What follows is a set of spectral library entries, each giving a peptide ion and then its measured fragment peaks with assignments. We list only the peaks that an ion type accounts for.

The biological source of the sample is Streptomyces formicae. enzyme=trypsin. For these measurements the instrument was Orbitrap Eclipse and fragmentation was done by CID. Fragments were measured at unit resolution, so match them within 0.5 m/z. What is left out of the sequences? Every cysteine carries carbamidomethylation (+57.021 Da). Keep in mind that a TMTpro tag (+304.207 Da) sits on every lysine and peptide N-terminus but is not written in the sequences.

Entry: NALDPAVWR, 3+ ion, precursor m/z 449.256
314.66 100 y5++
359.66 33 b4++
361.19 6 y2
372.14 26 y6++
408.22 10 b5++
419.09 12 b1
490.25 39 b2
491.20 7 b2 13C
531.36 4 y4
603.34 18 b3
604.35 5 b3 13C
628.33 42 y5
629.34 11 y5 13C
718.37 40 b4
719.39 9 b4 13C
743.37 23 y6
744.40 9 y6 13C
Match confidence: 98%

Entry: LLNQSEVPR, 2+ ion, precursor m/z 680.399
255.06 10 y2-NH3
272.08 17 y2
371.22 53 y3
390.25 15 a1
418.28 56 b1
531.27 24 b2
570.29 8 y5-NH3
587.24 6 y5
645.41 18 b3
671.38 39 precursor-H2O++
715.39 9 y6
773.48 7 b4
829.43 33 y7
942.52 80 y8
943.41 8 y8 13C
971.51 6 b6-H2O
989.51 100 b6
990.51 11 b6 13C
1088.64 76 b7
1089.57 11 b7 13C
1185.57 6 b8
Match confidence: 99%

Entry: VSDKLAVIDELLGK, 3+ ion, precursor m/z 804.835
451.35 40 y1
508.36 100 y2
509.37 42 y2 13C
611.92 25 b6++
621.39 77 y3
622.50 30 y3 13C
661.44 36 b7++
717.91 24 b8++
734.64 29 y4
775.43 44 b9++
840.46 60 b10++
863.49 22 y5
896.55 59 b11++
953.57 95 b12++
961.93 20 y12++
1091.66 21 y7
Match confidence: 99%